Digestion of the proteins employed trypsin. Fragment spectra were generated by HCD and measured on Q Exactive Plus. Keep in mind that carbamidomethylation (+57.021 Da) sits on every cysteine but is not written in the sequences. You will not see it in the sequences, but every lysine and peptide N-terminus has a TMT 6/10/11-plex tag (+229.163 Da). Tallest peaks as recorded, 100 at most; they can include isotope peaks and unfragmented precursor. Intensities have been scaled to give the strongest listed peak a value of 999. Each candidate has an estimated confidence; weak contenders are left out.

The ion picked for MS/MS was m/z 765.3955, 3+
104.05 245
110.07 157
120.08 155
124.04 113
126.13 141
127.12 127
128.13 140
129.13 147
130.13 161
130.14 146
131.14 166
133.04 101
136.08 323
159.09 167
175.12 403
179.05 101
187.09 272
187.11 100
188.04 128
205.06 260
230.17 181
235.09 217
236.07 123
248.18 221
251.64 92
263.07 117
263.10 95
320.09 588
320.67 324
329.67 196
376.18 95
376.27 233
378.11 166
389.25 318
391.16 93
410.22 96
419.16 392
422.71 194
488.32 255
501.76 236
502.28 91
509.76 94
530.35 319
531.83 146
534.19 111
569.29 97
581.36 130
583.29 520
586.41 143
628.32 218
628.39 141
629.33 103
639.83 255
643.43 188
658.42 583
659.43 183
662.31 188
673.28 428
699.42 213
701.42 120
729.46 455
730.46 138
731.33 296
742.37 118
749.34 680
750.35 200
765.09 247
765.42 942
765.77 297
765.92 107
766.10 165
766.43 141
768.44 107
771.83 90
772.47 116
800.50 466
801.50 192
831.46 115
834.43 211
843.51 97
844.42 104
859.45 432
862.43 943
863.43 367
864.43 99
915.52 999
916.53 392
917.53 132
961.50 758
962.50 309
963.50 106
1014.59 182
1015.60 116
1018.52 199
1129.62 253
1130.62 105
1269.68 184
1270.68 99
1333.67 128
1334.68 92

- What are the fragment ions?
  175.12 = y1; 389.25 = y3; 488.32 = y4; 658.42 = y6; 729.46 = y7; 800.50 = y8; 915.52 = y9; 1014.59 = y10; 1129.62 = y11; 1333.67 = y13; 502.28 = b3; 662.31 = b4; 749.34 = b5; 862.43 = b6; 961.50 = b7; 1018.52 = b8; 1269.68 = y13-64; 731.33 = b5-18; 844.42 = b6-18; 834.43 = a6; 205.06 = int. GM[+15.9949]; 263.07 = int. M[+15.9949]D; 320.09 = int. GM[+15.9949]D; 419.16 = int. VGM[+15.9949]D; 104.05 = imm. M; 133.04 = imm. C(cam); 230.17 = intact tag; 126.13 = reporter; 127.12 = reporter; 128.13 = reporter; 129.13 = reporter; 130.13 = reporter; 130.14 = reporter; 131.14 = reporter; 659.43 = y6 isotope; 730.46 = y7 isotope; 750.35 = b5 isotope; 801.50 = y8 isotope; 863.43 = b6 isotope; 864.43 = b6 2nd isotope; 916.53 = y9 isotope; 917.53 = y9 2nd isotope; 962.50 = b7 isotope; 963.50 = b7 2nd isotope; 1015.60 = y10 isotope; 1130.62 = y11 isotope; 1270.68 = y13-64 isotope; 1334.68 = y13 isotope

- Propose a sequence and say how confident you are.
  NTGCSIVGM[+15.9949]DVDAAGLVTLR
Confidence in the match: 99%